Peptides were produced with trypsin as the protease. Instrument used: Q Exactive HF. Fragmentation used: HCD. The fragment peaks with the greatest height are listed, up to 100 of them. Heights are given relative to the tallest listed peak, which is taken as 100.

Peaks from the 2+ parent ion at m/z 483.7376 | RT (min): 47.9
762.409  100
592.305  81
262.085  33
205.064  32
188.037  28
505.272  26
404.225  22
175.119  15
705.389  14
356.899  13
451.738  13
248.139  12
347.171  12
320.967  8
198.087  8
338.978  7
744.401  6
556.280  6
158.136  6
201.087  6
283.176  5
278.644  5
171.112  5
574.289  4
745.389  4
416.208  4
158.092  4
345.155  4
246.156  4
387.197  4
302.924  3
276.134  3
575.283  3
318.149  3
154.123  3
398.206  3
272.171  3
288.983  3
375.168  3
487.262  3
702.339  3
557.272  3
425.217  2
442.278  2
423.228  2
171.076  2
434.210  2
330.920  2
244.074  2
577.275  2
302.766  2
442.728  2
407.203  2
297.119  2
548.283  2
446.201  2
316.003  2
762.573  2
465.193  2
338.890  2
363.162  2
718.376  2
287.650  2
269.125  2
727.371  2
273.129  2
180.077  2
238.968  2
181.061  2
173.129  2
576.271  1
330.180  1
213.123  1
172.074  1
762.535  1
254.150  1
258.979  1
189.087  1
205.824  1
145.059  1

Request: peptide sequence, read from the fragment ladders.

Since the precursor at m/z 483.7376 has charge 2+, its neutral mass is 965.461 Da.

Series: y; read from: C-terminus; start: water plus a proton (19.018):
y1 175.119: +156.101 = R
y2 246.156: +71.037 = A
y4 404.225: +158.069 = a gap that may be A + S, or G + T (this step gives no order)
y5 505.272: +101.047 = T
y6 592.305: +87.033 = S
y7 705.389: +113.084 = L/I
y8 762.409: +57.020 = G
Spacing between the final y ion and MH+: 204.06 = a gap that may be C + T, or G + M(+15.99) (this step gives no order)

b series (read from the N-terminus; start 1.007, a proton):
b2 205.064: +204.057 = a gap that may be C + T, or G + M(+15.99) (this step gives no order)
b3 262.085: +57.021 = G
b4 375.168: +113.083 = L/I

The steps fix <gap 204.057>GLST<gap 158.069>AR, where a mass stands for residues that they leave open. Mass does not tell L from I, so L stands for either.

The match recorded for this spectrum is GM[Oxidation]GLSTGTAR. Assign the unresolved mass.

The gap of 204.057 is GM[Oxidation], calculated 204.057.
The gap of 158.069 is GT, calculated 158.069.
Peptide mass: 965.460 Da (calculated).

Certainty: high, 99%
Identified fragments: 762.409 y8, 592.305 y6, 262.085 b3, 205.064 b2, 505.272 y5, 404.225 y4, 175.119 y1, 705.389 y7, 451.738 precursor-CH4SO^2, 198.087 b3-CH4SO, 744.401 y8-H2O, 171.112 int GL, 574.289 y6-H2O, 745.389 y8-NH3, 158.092 y1-NH3, 246.156 y2, 387.197 y4-NH3, 575.283 y6-NH3, 318.149 int M[Oxidation]GL, 398.206 b5-CH4SO, 375.168 b4, 487.262 y5-H2O, 171.076 int ST-H2O, 244.074 b3-H2O, 287.650 y6-H2O^2, 330.180 y3-NH3, 189.087 int ST